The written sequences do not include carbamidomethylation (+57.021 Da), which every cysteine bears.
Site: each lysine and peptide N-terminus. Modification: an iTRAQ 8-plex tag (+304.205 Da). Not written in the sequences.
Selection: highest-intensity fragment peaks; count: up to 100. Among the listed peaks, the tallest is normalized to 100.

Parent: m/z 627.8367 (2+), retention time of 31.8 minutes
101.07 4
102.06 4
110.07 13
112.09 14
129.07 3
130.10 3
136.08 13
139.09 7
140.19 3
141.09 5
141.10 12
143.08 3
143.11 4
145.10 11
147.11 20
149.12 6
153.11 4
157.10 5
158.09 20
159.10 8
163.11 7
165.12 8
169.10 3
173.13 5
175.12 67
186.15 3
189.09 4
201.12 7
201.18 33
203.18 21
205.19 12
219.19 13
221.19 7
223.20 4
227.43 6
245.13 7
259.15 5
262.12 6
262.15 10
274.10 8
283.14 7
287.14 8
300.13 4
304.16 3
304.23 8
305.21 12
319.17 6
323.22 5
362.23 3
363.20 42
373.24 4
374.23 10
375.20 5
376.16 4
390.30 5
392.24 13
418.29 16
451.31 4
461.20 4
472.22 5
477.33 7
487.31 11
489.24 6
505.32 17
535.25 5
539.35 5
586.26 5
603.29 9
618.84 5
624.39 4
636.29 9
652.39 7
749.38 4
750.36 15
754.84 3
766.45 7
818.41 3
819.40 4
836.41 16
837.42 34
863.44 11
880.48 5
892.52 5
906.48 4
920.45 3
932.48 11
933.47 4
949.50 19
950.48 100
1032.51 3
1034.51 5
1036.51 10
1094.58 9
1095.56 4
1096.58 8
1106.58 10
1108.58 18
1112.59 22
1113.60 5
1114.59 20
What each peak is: {"175.12": "y1", "304.16": "y2", "375.20": "y3", "489.24": "y4", "245.13": "y4^2+", "603.29": "y5", "750.36": "y6", "863.44": "y7", "392.24": "b1", "505.32": "b2", "652.39": "b3", "766.45": "b4", "880.48": "b5", "158.09": "y1-NH3", "287.14": "y2-NH3", "472.22": "y4-NH3", "586.26": "y5-NH3", "487.31": "b2-H2O", "477.33": "a2", "624.39": "a3", "618.84": "precursor-H2O^2+", "300.13": "internal NNA", "376.16": "internal FNN", "102.06": "imm E", "112.09": "imm R-NH3"}
Best match: SLFNNAER, 99%
Modifications: only the fixed ones; Chemical formula: C47[13C]7H87N16[15N]O17; Calculated monoisotopic mass: 1253.6671 Da; Explained intensity: 26%; Backbone bonds with an ion: 7 of 7; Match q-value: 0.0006; Neutral mass: 1253.659 Da; Stretches of unproven order: none

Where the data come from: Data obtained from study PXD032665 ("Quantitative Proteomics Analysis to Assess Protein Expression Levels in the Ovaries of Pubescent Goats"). This one is from Capra hircus. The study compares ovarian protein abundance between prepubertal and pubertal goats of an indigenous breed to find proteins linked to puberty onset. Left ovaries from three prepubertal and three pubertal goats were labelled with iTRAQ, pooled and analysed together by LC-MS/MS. Sample conditions: strain: Anhui white goat; material: ovary; itraq mix: prepubertal and pubertal ovaries. enzyme=trypsin. Mass spectrometer used: Q Exactive HF.